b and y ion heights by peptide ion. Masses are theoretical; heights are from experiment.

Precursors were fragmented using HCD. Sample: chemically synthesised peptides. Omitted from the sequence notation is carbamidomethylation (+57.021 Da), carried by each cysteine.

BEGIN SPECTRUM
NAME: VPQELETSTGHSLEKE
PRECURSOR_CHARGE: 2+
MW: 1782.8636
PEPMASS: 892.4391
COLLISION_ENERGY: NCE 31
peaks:
148.060 | 84 y1
197.128 | 144 b2
276.155 | 373 y2
325.187 | 144 b3
405.198 | 169 y3
454.230 | 277 b4
567.314 | 132 b5
605.314 | 265 y5
696.356 | 132 b6
754.865 | 120 b14^2+
799.394 | 229 y7
818.912 | 108 b15^2+
842.905 | 999 y15^2+
884.436 | 193 b8
900.442 | 205 y8
987.474 | 337 y9
1088.522 | 409 y10
1217.564 | 421 y11
1330.649 | 397 y12
1459.691 | 193 y13
END SPECTRUM

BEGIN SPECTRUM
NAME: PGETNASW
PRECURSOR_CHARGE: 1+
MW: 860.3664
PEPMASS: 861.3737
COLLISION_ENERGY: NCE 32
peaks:
155.081 | 220 b2
205.097 | 100 y1
284.124 | 999 b3
292.129 | 190 y2
385.172 | 649 b4
499.215 | 500 b5
570.252 | 809 b6
578.257 | 90 y5
657.284 | 310 b7
END SPECTRUM

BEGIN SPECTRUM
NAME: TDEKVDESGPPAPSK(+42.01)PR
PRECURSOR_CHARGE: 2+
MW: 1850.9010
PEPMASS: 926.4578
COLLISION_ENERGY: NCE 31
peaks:
217.082 | 160 b2
272.172 | 270 y2
346.124 | 300 b3
573.288 | 360 b5
626.362 | 809 y5
688.315 | 330 b6
753.899 | 180 y14^2+
794.452 | 300 y7
818.420 | 300 y15^2+
891.505 | 929 y8
948.526 | 789 y9
1035.558 | 629 y10
1164.601 | 410 y11
1226.554 | 120 b12
1279.628 | 999 y12
1378.696 | 679 y13
END SPECTRUM